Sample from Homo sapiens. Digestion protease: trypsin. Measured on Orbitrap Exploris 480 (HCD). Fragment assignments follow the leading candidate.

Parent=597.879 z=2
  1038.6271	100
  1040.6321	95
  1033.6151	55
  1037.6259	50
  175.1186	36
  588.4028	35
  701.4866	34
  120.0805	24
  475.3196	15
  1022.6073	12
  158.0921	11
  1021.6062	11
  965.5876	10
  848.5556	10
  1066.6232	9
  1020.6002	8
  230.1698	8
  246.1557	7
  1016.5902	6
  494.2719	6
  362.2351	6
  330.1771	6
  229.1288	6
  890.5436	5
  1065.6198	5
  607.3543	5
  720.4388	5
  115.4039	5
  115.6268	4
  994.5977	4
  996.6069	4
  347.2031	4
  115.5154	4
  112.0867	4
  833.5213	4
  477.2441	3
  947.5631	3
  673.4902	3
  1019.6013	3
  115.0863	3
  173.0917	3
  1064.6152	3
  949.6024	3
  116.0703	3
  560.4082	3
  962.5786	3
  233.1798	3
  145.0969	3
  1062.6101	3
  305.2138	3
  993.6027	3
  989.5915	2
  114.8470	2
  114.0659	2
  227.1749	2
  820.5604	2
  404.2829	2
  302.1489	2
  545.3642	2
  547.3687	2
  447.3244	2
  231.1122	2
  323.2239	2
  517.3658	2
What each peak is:
- 175.1186: y1
- 246.1557: y2
- 347.2031: y3
- 494.2719: y4
- 607.3543: y5
- 720.4388: y6
- 833.5213: y7
- 362.2351: b1
- 475.3196: b2
- 588.4028: b3
- 701.4866: b4
- 848.5556: b5
- 949.6024: b6
- 158.0921: y1-NH3
- 229.1288: y2-NH3
- 330.1771: y3-NH3
- 477.2441: y4-NH3
- 447.3244: a2
- 560.4082: a3
- 673.4902: a4
- 820.5604: a5
- 112.0867: imm R-NH3
- 120.0805: imm F
- 305.2138: whole tag
Matches:
1. (tmtpro)-GLLLFTAR - 99%
Modified residues: a TMTpro tag on the N-terminus; Elemental formula: C50[13C]7H96N12[15N]2O13; Calculated monoisotopic mass: 1193.7457 Da; Explained intensity: 34%; Bond coverage: 7 of 7; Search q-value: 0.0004; Protein: Laminin subunit alpha-5 (LAMA5, O15230); Protein positions: 3377-3384; Organism: Homo sapiens; Residues whose order the peaks leave open: none